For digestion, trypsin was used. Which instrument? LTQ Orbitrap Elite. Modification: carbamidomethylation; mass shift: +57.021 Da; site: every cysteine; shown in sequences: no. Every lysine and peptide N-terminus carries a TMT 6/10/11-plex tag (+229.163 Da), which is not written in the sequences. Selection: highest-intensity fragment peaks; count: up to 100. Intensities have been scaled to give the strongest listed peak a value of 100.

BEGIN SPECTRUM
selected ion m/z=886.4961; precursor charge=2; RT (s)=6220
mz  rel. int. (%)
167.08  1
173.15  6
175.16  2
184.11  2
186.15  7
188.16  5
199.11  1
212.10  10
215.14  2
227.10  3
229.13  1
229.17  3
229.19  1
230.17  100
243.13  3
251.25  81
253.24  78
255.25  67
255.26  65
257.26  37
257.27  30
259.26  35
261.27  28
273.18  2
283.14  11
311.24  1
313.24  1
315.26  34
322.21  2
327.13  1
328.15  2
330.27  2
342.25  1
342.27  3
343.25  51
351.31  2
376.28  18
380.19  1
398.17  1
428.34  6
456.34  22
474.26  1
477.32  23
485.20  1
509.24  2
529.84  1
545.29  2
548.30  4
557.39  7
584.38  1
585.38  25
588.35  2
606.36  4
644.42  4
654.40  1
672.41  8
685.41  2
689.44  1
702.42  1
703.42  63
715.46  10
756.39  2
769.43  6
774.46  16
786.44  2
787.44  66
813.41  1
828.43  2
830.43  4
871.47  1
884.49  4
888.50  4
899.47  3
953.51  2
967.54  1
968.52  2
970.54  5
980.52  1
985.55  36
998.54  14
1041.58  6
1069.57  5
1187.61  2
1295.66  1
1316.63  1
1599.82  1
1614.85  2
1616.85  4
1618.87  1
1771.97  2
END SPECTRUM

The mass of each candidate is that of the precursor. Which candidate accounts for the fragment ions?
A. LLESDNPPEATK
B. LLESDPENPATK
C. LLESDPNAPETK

C, sequence LLESDPNAPETK. The b and y ion matches total 13 for A, 13 for B and 17 for C.

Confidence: 99%
Peak annotations:
tag ion	230.17
int(PNA)	283.14
a1	315.26
int(DPN)	327.13
int(PET)	328.15
b1	343.25
y1	376.28
int(PNAP)	380.19
int(DPNA)	398.17
a2	428.34
b2	456.34
y2	477.32
int(PNAPE)	509.24
a3	557.39
b3	585.38
y3-H2O	588.35
y3	606.36
a4	644.42
b4-H2O	654.40
b4	672.41
y4-H2O	685.41
y4	703.42
b5-H2O	769.43
y5	774.46
b5	787.44
y6-NH3	871.47
b6	884.49
y6	888.50
y7-H2O	967.54
y7-NH3	968.52
a7	970.54
b7-H2O	980.52
y7	985.55
b7	998.54
a8	1041.58
b8	1069.57
y9	1187.61
b10	1295.66